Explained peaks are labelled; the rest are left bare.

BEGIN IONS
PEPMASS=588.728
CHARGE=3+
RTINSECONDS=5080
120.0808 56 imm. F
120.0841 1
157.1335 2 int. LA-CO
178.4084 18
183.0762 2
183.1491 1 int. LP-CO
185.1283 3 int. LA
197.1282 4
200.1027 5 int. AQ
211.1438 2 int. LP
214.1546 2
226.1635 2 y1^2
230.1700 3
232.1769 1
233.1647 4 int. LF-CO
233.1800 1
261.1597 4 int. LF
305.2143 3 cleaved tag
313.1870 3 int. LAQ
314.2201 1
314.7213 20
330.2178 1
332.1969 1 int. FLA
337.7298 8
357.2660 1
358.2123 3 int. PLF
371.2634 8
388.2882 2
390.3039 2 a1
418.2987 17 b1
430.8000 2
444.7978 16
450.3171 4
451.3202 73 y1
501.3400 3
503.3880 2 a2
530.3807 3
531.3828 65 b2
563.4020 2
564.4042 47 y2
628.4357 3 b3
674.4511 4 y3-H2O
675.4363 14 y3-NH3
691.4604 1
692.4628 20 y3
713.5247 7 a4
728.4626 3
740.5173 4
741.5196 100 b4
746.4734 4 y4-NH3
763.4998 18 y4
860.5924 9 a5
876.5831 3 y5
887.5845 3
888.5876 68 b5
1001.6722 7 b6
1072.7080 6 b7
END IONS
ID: [TMTpro]-LLPLFLAQLK[TMTpro] (very strong)
Formula: C74[13C]14H148N14[15N]4O18
Share of listed intensity explained: 83%
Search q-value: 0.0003
Observed mass: 1763.162 Da
Residues the ladder does not order: none

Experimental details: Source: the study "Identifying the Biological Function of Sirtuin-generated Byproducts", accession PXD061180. Sample organism: Homo sapiens. Recorded for this sample: strain: HCT116; material: cell lysate; extract: soluble fraction after 48-58 °C heat gradient; multiplexed treatments: water control, O-acetyl-ADP-ribose, ADP-ribose, nicotinamide, NAD, AMP (1 mM each). Cleaved with trypsin. MS/MS on Orbitrap Fusion Lumos, fragmentation by HCD.